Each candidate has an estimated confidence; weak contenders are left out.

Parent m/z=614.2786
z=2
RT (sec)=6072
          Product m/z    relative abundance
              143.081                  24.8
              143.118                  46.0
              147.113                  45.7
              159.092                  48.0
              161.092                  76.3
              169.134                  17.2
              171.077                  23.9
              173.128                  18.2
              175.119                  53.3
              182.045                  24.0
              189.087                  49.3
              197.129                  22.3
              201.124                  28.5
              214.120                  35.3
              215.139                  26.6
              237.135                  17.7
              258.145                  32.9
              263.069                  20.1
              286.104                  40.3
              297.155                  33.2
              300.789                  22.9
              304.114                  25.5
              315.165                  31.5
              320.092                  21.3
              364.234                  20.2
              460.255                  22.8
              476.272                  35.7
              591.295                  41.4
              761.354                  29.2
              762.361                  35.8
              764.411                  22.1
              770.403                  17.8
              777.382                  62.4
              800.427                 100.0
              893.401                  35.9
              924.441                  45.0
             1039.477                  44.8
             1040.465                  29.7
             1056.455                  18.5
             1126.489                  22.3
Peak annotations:
  147.113 y1
  159.092 W immonium
  161.092 a2
  171.077 b2-H2O
  173.128 internal-SL-CO
  189.087 b2
  201.124 internal-SL
  258.145 y2-H2O
  286.104 b3-H2O
  304.114 b3
  476.272 y4
  591.295 y5
  777.382 y6
  924.441 y7
  1039.477 y8
  1126.489 y9
Top hit: TSDFWDSLEK 0.99
Modifications: none | Formula: C55H78N12O20 | Monoisotopic mass: 1226.5455 Da | Matched intensity: 47% | Observed mass: 1226.543 Da | Residues whose order the peaks leave open: S7-E9

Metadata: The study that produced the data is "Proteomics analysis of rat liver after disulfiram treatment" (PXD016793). Organism: Rattus norvegicus. Sample details: strain: Sprague-Dawley; material: liver; treatment: none (standard diet alone); dose: 0 mg/kg body weight; medium: standard diet; time: 12 weeks. The digesting enzyme was trypsin. Fragment spectra were generated by HCD and measured on Q Exactive.